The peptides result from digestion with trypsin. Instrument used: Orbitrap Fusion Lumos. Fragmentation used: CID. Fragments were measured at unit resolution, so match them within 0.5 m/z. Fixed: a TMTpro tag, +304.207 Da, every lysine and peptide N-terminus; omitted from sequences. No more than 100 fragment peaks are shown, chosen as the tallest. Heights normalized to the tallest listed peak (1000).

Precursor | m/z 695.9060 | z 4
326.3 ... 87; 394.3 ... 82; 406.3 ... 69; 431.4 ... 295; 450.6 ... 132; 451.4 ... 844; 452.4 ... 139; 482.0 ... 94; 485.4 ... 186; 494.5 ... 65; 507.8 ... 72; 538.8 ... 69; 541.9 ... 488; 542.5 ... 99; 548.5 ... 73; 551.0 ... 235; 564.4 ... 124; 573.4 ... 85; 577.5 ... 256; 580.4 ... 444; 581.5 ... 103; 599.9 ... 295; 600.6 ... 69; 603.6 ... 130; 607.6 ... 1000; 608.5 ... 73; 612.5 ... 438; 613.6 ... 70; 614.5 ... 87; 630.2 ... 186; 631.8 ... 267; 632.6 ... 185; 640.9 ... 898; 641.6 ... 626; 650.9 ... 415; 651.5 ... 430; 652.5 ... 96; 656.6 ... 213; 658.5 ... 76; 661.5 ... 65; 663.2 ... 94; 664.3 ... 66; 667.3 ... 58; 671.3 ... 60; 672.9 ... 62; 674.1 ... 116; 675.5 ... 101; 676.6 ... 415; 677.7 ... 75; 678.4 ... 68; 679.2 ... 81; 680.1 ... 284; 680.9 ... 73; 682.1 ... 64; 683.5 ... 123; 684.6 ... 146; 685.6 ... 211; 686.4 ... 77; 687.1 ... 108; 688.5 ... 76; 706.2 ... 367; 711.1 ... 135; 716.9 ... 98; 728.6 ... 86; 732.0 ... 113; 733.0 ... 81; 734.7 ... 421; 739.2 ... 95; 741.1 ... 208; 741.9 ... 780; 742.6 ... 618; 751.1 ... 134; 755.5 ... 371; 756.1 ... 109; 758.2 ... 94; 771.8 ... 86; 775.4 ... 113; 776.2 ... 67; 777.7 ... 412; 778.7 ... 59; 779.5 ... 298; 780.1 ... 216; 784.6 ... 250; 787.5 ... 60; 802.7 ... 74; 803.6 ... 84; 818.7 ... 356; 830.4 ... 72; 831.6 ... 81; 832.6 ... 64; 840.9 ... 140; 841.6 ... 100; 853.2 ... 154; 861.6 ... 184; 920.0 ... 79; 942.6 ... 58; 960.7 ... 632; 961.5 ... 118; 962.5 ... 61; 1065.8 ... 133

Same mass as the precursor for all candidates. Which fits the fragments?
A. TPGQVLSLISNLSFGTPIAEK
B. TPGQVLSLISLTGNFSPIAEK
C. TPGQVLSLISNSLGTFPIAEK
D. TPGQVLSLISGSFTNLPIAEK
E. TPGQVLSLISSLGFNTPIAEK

E = TPGQVLSLISSLGFNTPIAEK. How many b and y ions match? 15 for A, 14 for B, 14 for C, 12 for D and 17 for E.

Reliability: 0.99
Peaks accounted for:
  451.4 y1
  580.4 y2
  651.5 y3
  861.6 y5
  482.0 y6++
  612.5 y8++
  741.1 y11++
  784.6 y12++
  406.3 b1
  688.5 b4
  787.5 b5
  650.9 b10++
  751.1 b12++
  779.5 b13++
  853.2 b14++
  960.7 b16++
  1065.8 b18++
  671.3 b4-NH3
  452.4 y1 M+1
  581.5 y2 M+1
  652.5 y3 M+1